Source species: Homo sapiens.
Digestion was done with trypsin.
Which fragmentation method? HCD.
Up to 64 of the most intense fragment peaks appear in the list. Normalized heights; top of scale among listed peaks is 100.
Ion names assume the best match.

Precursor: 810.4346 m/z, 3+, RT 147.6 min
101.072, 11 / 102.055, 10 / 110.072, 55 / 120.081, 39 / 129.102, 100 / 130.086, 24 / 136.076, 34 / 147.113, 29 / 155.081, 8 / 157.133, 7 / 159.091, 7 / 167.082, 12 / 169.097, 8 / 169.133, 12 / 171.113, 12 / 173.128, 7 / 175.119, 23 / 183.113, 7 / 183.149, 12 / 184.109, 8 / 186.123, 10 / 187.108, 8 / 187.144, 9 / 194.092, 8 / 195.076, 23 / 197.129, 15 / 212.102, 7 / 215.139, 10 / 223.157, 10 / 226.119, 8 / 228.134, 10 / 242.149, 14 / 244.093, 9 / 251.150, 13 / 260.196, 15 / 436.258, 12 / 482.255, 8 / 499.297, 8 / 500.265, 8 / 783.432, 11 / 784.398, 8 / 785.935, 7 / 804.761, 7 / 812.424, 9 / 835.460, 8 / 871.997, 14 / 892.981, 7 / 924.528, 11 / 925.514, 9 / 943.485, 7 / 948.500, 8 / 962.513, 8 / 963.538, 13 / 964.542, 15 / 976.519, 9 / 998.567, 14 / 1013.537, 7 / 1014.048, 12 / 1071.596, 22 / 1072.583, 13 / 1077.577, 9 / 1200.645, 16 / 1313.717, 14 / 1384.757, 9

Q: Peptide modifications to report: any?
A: Yes, the peptide bears oxidation on M2.

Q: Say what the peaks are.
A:
ion	m/z
a_1	101.072
E immonium	102.055
H immonium	110.072
F immonium	120.081
y_1-H2O	129.102
y_1-NH3	130.086
y_1	147.113
b_3-NH3²⁺	194.092
b_2-CH4SO	212.102
y_2	260.196
y_13²⁺	785.935
prec-NH3³⁺	804.761
y_14²⁺	835.460
y_7	924.528
b_16-H2O²⁺	943.485
y_16-NH3²⁺	948.500
y_17²⁺	1013.537
y_8	1071.596
y_9	1200.645
y_10	1313.717
y_11	1384.757

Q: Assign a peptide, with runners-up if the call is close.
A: QM[+15.9949]KLENVSVALEFLEREHIK
Assignment confidence: 0.99
Not ruled out: none close

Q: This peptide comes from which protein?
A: Filamin-C (FLNC, Q14315), residues 94 to 113.

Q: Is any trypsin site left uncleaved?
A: The count is 2, after K3 and R16.

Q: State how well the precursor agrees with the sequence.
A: Computed m/z 810.4334, giving +1.5 ppm error.